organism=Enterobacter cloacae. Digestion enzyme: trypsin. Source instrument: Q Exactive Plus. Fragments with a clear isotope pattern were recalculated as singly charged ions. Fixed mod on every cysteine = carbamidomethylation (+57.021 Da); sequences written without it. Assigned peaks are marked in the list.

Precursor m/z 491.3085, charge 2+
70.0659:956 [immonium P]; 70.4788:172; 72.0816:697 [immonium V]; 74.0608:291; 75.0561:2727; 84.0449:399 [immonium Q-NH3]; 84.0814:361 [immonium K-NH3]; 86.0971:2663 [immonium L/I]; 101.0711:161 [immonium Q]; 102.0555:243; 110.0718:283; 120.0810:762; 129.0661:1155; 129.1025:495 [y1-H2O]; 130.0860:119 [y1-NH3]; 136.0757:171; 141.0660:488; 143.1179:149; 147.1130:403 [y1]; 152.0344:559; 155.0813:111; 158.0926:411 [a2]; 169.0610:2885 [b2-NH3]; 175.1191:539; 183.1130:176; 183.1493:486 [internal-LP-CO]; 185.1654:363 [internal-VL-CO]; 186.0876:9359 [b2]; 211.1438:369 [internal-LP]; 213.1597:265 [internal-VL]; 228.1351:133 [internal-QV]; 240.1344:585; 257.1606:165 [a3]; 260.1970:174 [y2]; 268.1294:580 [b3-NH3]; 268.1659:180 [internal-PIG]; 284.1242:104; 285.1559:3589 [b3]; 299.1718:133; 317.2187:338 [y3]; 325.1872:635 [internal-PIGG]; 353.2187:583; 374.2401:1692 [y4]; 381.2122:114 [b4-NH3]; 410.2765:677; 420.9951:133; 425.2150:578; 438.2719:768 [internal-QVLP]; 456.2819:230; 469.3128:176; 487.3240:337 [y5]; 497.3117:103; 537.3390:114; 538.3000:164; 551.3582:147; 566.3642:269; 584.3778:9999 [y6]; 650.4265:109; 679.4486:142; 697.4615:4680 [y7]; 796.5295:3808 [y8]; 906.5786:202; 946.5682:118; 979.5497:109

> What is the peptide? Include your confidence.
GQVLPIGGLK
ID confidence: 99%
Not ruled out: none found